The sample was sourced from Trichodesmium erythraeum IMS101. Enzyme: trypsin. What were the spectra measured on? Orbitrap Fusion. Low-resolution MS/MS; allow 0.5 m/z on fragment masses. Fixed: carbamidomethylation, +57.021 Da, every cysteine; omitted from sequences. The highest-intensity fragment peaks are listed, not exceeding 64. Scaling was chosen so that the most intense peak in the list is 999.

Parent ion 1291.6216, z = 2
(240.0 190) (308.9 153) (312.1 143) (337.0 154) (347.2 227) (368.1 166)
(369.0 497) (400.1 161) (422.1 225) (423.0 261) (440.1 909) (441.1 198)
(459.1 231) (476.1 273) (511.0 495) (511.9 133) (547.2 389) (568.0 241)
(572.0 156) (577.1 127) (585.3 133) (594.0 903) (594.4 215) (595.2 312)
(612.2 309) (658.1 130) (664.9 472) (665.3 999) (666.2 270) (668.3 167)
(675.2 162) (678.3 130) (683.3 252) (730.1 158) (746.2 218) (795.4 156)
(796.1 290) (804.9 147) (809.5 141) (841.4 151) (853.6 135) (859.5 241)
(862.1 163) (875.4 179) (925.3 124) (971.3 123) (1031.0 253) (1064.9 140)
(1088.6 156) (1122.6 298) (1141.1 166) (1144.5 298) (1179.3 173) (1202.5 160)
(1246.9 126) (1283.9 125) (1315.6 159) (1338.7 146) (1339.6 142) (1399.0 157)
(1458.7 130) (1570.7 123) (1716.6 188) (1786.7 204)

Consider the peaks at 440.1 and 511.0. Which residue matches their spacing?
The two peaks differ by 70.9; this matches alanine (A), residue mass 71.0.

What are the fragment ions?
y3 at 347.2; y4 at 476.1; y5 at 547.2; y6 at 675.2; y7 at 746.2; y11 at 1202.5; y13 at 1458.7; y16 at 1786.7; b2 at 240.0; b3 at 369.0; b4 at 440.1; b5 at 511.0; b6 at 612.2; b7 at 683.3; y4-NH3 at 459.1; y6-NH3 at 658.1; b4-H2O at 422.1; b4-NH3 at 423.0; b6-H2O at 594.0; b7-H2O at 665.3; b4 isotope at 441.1; b5 isotope at 511.9

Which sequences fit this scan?
  (pyro)-QQEAATALAEQQQNLTQAQAEAEK, probability 0.99